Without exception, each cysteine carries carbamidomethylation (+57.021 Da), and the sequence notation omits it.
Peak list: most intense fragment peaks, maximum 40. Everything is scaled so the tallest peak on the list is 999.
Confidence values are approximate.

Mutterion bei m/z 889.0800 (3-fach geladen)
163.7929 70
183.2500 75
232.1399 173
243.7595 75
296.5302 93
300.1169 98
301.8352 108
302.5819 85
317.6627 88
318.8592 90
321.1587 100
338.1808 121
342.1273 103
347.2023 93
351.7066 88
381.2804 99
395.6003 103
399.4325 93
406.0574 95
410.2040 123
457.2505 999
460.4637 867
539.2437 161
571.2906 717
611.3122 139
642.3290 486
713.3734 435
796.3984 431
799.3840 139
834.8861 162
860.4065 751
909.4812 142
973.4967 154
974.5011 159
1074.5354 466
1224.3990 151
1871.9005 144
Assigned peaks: 232.1399 [y2], 457.2505 [y4], 571.2906 [y5], 642.3290 [y6], 713.3734 [y7], 860.4065 [y8], 973.4967 [y9], 1074.5354 [y10], 338.1808 [b3], 611.3122 [b6], 799.3840 [b8], 796.3984 [y8-CH4SO], 974.5011 [y9 13C]
Best match: SLHTTASTLDDDGNYTIM(ox)AANPQGR (confidence 90%)
Precursor error: +3.6 ppm
Explained intensity: 61%
Backbone bonds with an ion: 11 of 24
Residues whose order the peaks leave open: S1-H3, T4-A6, S7-T8, L9-Y15, P22-Q23, G24-R25

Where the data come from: The analysed material came from Homo sapiens. Sample details: strain: U2OS; material: whole cell lysate; method: SILAC (light vs heavy arginine), Q Exactive Top10 DDA. Note that fragmentation was by HCD.